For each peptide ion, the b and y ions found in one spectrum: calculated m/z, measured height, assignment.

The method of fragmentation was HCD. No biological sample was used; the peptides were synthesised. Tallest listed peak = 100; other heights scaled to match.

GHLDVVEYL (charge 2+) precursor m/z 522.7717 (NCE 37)
132.102 100 y1
195.088 52 b2
295.165 28 y2
308.172 26 b3
423.199 52 b4
522.267 60 b5
621.336 33 b6
750.378 25 b7

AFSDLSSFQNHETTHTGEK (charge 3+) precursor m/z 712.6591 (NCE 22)
147.113 1 y1
219.113 19 b2
306.145 4 b3
333.177 1 y3
387.193 1 y7++
421.172 4 b4
434.225 1 y4
534.256 5 b5
571.283 1 y5
621.288 1 b6
641.295 1 y11++
714.829 5 y12++
758.345 14 y13++
773.379 1 y7
801.861 41 y14++
858.403 16 y15++
902.400 1 b16++
902.421 1 y8
915.916 18 y16++
959.432 100 y17++
1032.967 2 y18++
1153.523 1 y10

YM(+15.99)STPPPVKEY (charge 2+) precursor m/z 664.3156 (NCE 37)
182.081 11 y1
311.106 40 b2
366.700 2 y6++
398.138 8 b3
415.226 4 y7++
439.219 27 y3
499.186 2 b4
538.287 2 y4
596.238 2 b5
635.340 22 y5
693.291 1 b6
732.393 100 y6
829.445 76 y7
930.493 3 y8
1017.525 3 y9

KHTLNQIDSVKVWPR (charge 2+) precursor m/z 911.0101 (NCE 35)
175.119 29 y1
266.161 69 b2
272.172 45 y2
367.209 16 b3
458.251 47 y3
480.293 13 b4
519.272 5 b9++
557.319 26 y4
594.336 12 b5
671.367 5 y11++
685.414 21 y5
778.433 11 y13++
784.483 9 y6
846.963 53 y14++
871.515 100 y7
950.505 9 b8
986.542 51 y8
1099.626 47 y9
1136.606 8 b10
1227.684 29 y10
1341.727 54 y11
1454.811 35 y12
1555.859 49 y13

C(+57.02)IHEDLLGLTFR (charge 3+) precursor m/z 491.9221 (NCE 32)
175.119 16 y1
268.663 2 y4++
322.187 6 y2
328.129 9 b5++
384.671 1 b6++
411.181 6 b3
423.235 33 y3
536.319 13 y4
540.224 4 b4
593.341 100 y5
655.250 44 b5
706.425 9 y6
768.334 43 b6
881.419 2 b7
938.440 8 b8

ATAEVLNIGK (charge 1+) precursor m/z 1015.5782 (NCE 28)
204.134 10 y2
317.218 14 y3
373.172 43 b4
431.261 86 y4
472.240 68 b5
544.345 57 y5
585.324 58 b6
643.414 32 y6
699.367 67 b7
812.451 100 b8
843.493 15 y8
869.473 10 b9

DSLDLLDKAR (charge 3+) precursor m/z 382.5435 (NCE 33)
175.119 41 y1
187.629 3 y3++
203.066 19 b2
245.143 5 y4++
246.156 16 y2
301.685 24 y5++
316.150 12 b3
358.227 32 y6++
374.251 69 y3
415.740 46 y7++
431.177 3 b4
472.282 12 y8++
489.278 100 y4
515.798 8 y9++
602.362 92 y5
715.446 29 y6
830.473 37 y7

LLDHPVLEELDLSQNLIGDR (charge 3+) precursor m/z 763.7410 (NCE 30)
175.119 39 y1
227.175 26 b2
290.146 8 y2
342.202 12 b3
347.167 86 y3
459.258 8 b8++
460.251 72 y4
479.261 16 b4
523.779 24 b9++
573.336 29 y5
576.314 12 b5
580.322 9 b10++
637.835 36 b11++
675.382 20 b6
687.378 67 y6
788.466 23 b7
815.437 47 y7
858.944 8 b15++
902.469 100 y8
915.486 22 b16++
917.509 34 b8
1015.553 24 y9
1046.552 64 b9
1130.580 28 y10
1159.636 16 b10
1274.663 68 b11
1387.747 12 b12

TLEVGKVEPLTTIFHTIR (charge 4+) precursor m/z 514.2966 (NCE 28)
175.119 5 y1
215.139 50 b2
263.658 9 y4++
288.203 4 y2
337.193 14 y5++
344.182 11 b3
389.251 13 y3
393.735 6 y6++
400.236 13 y10+++
428.742 1 b8++
443.250 2 b4
443.250 2 y11+++
444.259 10 y7++
477.269 2 b9++
494.782 18 y8++
500.271 1 b5
518.972 4 y13+++
526.310 29 y4
533.811 1 b10++
537.979 24 y14+++
551.324 6 y9++
571.002 35 y15+++
584.335 1 b11++
599.851 43 y10++
614.016 100 y16+++
651.710 10 y17+++
664.372 7 y11++
673.378 47 y5
713.906 12 y12++
727.435 3 b7
777.954 2 y13++
786.462 11 y6
806.464 15 y14++
855.999 1 y15++
856.477 5 b8
887.510 14 y7
920.520 1 y16++
953.530 2 b9
988.557 14 y8
1101.641 2 y9
1198.694 5 y10

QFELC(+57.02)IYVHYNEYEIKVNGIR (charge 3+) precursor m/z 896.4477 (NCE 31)
175.119 100 y1
276.134 35 b2
459.267 85 y4
558.336 31 y5
686.431 41 y6
749.388 23 y12++
799.515 30 y7
817.918 69 y13++
867.452 49 y14++
928.557 18 y8
948.984 28 y15++
1005.526 45 y16++
1085.541 46 y17++
1142.083 35 y18++
1334.706 53 y11
1497.770 49 y12
1634.828 24 y13
1733.897 19 y14

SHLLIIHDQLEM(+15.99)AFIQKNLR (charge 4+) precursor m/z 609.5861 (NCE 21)
225.098 54 b2
338.182 18 b3
386.245 2 y6++
402.246 2 y3
407.750 4 b7++
451.266 2 b4
465.264 5 b8++
482.919 5 b12+++
529.293 6 b9++
530.341 5 y4
564.350 2 b5
585.835 3 b10++
586.970 7 y14+++
624.665 6 y15+++
633.337 4 y10++
650.356 3 b11++
658.399 10 y5
662.359 11 y16+++
677.434 3 b6
700.054 36 y17+++
723.874 4 b12++
737.749 100 y18+++
753.909 5 y12++
754.409 4 b19+++
759.393 13 b13++
771.484 4 y6
811.422 13 y13++
832.927 5 b14++
879.951 5 y14++

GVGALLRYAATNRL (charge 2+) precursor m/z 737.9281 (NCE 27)
132.102 3 y1
157.097 8 b2
214.119 11 b3
285.156 15 b4
288.203 5 y2
398.240 15 b5
402.246 7 y3
503.294 10 y4
511.324 4 b6
537.309 8 b11++
574.331 15 y5
631.372 6 y11++
645.368 12 y6
659.883 6 y12++
667.425 19 b7
672.381 100 b13++
709.417 19 y13++
808.431 29 y7
901.525 17 b9
972.562 15 b10
1073.610 14 b11
1187.653 11 b12

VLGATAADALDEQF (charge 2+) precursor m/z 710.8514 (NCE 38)
166.086 100 y1
213.160 40 b2
270.181 45 b3
294.145 19 y2
341.218 16 b4
442.266 7 b5
513.303 16 b6
584.340 7 b7
699.367 30 b8
770.404 21 b9
998.515 4 b11